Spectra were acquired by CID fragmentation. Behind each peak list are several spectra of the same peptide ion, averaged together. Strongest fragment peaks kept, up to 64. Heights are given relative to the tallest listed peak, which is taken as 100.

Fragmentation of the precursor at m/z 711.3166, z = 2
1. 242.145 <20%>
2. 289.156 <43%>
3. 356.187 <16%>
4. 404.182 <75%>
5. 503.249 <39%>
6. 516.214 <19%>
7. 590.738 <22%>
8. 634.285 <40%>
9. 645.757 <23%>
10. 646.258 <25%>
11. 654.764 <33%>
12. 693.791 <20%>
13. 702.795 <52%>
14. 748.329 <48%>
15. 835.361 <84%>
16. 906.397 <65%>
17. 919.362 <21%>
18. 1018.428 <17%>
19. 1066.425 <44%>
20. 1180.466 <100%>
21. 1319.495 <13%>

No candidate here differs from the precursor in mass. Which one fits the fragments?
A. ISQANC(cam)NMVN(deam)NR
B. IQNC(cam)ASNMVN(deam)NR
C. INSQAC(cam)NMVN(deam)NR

B.

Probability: 0.90
Other candidates: IQNC(cam)ASNMVNN(deam)R - 0.10
Fragment assignments, taking the likeliest candidate: b2 at 242.145, y2 at 289.156, b3 at 356.187, y3 at 404.182, y4 at 503.249, b4 at 516.214, y10++ at 590.738, y5 at 634.285, y11-H2O++ at 645.757, y11-NH3++ at 646.258, y11++ at 654.764, prec-NH3++ at 702.795, y6 at 748.329, y7 at 835.361, y8 at 906.397, b8 at 919.362, b9 at 1018.428, y9 at 1066.425, y10 at 1180.466